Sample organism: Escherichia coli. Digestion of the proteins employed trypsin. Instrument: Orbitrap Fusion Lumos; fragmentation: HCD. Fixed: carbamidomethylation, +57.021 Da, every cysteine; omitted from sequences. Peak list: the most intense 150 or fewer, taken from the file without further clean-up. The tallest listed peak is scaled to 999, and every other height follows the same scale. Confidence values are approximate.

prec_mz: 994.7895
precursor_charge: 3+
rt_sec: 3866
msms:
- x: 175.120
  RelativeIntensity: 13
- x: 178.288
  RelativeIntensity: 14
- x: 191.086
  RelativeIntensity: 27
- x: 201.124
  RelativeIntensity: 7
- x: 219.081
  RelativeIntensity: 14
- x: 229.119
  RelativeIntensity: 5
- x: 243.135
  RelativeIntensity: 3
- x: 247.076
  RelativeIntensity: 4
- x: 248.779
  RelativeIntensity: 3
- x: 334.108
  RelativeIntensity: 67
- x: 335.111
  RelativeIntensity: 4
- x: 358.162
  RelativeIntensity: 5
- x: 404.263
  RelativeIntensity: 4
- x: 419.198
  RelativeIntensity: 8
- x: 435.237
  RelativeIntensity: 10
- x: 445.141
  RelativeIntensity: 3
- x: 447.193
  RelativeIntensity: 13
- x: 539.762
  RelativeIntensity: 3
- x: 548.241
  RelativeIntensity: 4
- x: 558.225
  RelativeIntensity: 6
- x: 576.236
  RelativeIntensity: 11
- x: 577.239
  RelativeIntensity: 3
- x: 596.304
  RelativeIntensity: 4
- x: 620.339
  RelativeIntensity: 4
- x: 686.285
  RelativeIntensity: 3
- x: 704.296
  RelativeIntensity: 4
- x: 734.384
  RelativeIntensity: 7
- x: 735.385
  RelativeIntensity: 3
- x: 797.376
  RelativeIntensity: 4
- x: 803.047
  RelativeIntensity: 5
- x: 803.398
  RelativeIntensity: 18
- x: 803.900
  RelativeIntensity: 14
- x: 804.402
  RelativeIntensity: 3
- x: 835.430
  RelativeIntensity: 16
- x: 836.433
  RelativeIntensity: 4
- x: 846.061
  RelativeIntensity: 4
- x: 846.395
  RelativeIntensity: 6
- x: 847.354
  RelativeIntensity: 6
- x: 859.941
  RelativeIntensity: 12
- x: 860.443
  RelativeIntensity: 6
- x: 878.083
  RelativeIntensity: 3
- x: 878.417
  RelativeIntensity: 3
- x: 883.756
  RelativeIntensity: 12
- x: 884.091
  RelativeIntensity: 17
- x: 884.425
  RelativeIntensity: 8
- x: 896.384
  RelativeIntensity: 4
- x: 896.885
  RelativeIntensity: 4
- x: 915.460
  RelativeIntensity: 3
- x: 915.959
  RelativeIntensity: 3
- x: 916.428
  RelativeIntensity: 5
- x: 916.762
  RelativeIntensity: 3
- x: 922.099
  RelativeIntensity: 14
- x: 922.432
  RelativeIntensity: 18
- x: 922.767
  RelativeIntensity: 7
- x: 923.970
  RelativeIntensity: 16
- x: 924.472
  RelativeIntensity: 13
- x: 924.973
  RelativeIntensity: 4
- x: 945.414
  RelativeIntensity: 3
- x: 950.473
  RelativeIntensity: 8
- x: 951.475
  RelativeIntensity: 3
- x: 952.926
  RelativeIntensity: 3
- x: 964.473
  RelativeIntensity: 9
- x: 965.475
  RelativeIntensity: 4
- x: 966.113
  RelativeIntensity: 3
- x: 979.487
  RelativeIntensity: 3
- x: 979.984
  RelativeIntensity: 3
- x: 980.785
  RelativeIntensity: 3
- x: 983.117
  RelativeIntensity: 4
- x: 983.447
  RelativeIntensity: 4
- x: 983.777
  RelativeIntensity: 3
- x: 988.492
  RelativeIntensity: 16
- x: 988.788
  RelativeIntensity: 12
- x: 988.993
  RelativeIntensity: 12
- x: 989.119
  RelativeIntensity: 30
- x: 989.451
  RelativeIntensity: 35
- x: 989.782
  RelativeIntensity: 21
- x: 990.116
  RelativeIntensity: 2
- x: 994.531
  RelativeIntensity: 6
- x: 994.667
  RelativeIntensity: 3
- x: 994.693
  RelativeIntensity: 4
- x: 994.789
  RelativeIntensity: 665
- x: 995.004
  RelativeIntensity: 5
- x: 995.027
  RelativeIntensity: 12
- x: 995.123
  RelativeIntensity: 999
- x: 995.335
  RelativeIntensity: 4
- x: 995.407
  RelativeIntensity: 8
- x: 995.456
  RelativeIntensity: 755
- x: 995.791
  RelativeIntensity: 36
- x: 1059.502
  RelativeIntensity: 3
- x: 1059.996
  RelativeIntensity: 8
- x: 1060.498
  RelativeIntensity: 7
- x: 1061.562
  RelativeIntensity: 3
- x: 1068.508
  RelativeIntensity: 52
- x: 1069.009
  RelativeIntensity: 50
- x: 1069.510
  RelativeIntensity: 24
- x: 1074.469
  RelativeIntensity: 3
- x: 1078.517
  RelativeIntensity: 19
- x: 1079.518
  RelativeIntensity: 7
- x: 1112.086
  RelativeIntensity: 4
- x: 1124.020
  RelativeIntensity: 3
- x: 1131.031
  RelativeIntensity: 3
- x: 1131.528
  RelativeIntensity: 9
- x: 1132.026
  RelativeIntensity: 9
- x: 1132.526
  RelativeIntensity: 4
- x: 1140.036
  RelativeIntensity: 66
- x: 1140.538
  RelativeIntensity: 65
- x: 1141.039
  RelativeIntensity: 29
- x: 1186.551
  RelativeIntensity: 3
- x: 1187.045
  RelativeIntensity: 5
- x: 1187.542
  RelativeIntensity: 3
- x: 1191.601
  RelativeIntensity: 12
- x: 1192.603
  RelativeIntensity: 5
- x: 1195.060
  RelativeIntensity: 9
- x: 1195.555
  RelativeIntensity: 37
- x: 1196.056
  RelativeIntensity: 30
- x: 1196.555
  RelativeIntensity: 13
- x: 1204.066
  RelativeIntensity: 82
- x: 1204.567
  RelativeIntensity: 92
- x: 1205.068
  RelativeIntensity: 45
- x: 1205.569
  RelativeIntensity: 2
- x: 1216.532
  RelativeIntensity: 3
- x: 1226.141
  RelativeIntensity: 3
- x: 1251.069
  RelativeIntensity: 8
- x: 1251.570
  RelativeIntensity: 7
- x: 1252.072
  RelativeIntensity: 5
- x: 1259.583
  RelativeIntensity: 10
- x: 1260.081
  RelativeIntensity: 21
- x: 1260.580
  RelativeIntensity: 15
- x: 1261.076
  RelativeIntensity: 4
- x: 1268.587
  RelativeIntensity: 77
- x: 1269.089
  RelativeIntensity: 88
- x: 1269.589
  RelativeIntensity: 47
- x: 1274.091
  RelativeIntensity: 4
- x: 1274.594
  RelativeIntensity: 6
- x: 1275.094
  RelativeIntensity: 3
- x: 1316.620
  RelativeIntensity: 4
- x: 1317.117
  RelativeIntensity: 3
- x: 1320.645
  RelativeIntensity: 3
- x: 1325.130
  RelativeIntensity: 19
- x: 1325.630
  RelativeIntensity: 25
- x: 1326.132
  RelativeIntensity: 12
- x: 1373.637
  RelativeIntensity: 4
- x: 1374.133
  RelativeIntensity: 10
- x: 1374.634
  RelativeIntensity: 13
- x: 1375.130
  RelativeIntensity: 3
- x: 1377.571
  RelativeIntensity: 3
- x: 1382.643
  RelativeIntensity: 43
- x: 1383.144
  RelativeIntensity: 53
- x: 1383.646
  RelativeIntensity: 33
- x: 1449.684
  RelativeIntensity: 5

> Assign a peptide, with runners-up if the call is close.
SMDLEQE[+14.0157]CEQLREELNETNSETKR
How sure: 0.90

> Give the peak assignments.
175.120  y1
191.086  a2
201.124  internal DL-CO
219.081  b2
229.119  internal DL
243.135  internal LE
247.076  internal MD
334.108  b3
335.111  b3 13C
358.162  internal DLE
404.263  y3
419.198  a4
447.193  b4
539.762  y9^2
548.241  a5
558.225  b5-H2O
576.236  b5
577.239  b5 13C
596.304  y10^2
620.339  y5
686.285  b6-H2O
704.296  b6
734.384  y6
735.385  y6 13C
803.398  y13^2
803.900  y13^2 13C
804.402  y13^2 13C2
835.430  y7
836.433  y7 13C
847.354  b7
859.941  y14^2
860.443  y14^2 13C
883.756  y21^3
884.091  y21^3 13C
884.425  y21^3 13C2
896.384  b14^2
896.885  b14^2 13C
915.460  y15-NH3^2
915.959  y15-NH3^2 13C
922.099  y22^3
922.432  y22^3 13C
922.767  y22^3 13C2
923.970  y15^2
924.472  y15^2 13C
924.973  y15^2 13C2
952.926  b15^2
964.473  y8
965.475  y8 13C
979.487  y16-H2O^2
979.984  y16-H2O^2 13C
988.492  y16^2
988.788  p-H2O^3
988.993  y16^2 13C
989.119  p-NH3^3
989.451  p-NH3^3 13C
989.782  p-NH3^3 13C2
990.116  p-NH3^3 13C3
994.789  p^3
995.123  p^3 13C
995.456  p^3 13C2
995.791  p^3 13C3
1059.502  y17-H2O^2
1059.996  y17-NH3^2
1060.498  y17-NH3^2 13C
1068.508  y17^2
1069.009  y17^2 13C
1069.510  y17^2 13C2
1074.469  b17^2
1078.517  y9
1079.518  y9 13C
1131.031  y18-H2O^2
1131.528  y18-NH3^2
1132.026  y18-NH3^2 13C
1132.526  y18-NH3^2 13C2
1140.036  y18^2
1140.538  y18^2 13C
1141.039  y18^2 13C2
1191.601  y10
1192.603  y10 13C
1195.060  y19-H2O^2
1195.555  y19-NH3^2
1196.056  y19-NH3^2 13C
1196.555  y19-NH3^2 13C2
1204.066  y19^2
1204.567  y19^2 13C
1205.068  y19^2 13C2
1205.569  y19^2 13C3
1216.532  b20-H2O^2
1259.583  y20-H2O^2
1260.081  y20-NH3^2
1260.580  y20-NH3^2 13C
1261.076  y20-NH3^2 13C2
1268.587  y20^2
1269.089  y20^2 13C
1269.589  y20^2 13C2
1316.620  y21-NH3^2
1317.117  y21-NH3^2 13C
1320.645  y11
1325.130  y21^2
1325.630  y21^2 13C
1326.132  y21^2 13C2
1373.637  y22-H2O^2
1374.133  y22-NH3^2
1374.634  y22-NH3^2 13C
1375.130  y22-NH3^2 13C2
1377.571  b11
1382.643  y22^2
1383.144  y22^2 13C
1383.646  y22^2 13C2
1449.684  y12